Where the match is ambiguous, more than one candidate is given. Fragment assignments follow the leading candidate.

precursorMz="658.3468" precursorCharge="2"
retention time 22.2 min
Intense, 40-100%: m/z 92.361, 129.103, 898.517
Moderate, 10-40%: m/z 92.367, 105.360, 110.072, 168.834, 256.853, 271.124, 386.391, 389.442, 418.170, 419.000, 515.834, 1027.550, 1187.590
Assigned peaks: 271.12: b2-18; 418.17: b3; 898.52: y8; 1027.55: y9; 1187.59: y10
Putative IDs: {"KC[Carbamidomethyl]EPVVMTVPR": "90%"}
Chemical formula: C56H98N16O16S2
Monoisotopic mass: 1314.6788 Da
Explained intensity: 36%
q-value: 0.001
Source protein: Coronin (cor1a, A0A1S3S330)
Location: 343-353
Protein's organism: Salmo salar
Measured neutral mass: 1314.679 Da
Order taken from the database: P4-R11

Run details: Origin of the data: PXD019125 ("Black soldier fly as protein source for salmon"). The sample material stems from Salmo salar. Sample details: material: skin mucus; time: 7 weeks of feeding. Enzyme: trypsin. Spectra were recorded on Q Exactive using HCD fragmentation.